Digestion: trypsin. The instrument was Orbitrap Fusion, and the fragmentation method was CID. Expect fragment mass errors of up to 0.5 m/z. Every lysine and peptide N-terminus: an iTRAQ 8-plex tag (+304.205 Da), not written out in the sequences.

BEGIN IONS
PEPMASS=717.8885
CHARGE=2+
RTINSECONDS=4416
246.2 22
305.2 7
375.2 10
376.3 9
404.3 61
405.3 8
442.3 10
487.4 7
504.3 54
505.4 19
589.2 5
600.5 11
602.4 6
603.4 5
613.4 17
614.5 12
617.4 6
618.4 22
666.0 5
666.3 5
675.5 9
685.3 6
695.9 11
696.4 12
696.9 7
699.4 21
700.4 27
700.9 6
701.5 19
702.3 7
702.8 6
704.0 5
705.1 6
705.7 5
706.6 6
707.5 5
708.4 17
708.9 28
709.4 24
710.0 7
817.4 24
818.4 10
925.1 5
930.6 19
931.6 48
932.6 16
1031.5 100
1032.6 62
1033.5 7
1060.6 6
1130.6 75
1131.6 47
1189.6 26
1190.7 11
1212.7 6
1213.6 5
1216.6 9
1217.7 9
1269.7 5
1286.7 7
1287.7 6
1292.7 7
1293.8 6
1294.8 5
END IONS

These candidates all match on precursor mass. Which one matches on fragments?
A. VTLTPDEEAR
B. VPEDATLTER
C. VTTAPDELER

VTLTPDEEAR, choice A. The b and y ion matches total 11 for A, 4 for B and 5 for C.

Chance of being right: 0.99
Ions assigned:
mz,ion
246.2,y2
375.2,y3
404.3,b1
405.3,b1+i
487.4,b2-H2O
504.3,y4
505.4,b2
600.5,b3-H2O
618.4,b3
699.4,y6-NH3
708.9,prec-H2O(2+)
817.4,y7
818.4,y7+i
930.6,y8
931.6,b6
932.6,b6+i
1031.5,y9
1032.6,y9+i
1060.6,b7
1189.6,b8
1190.7,b8+i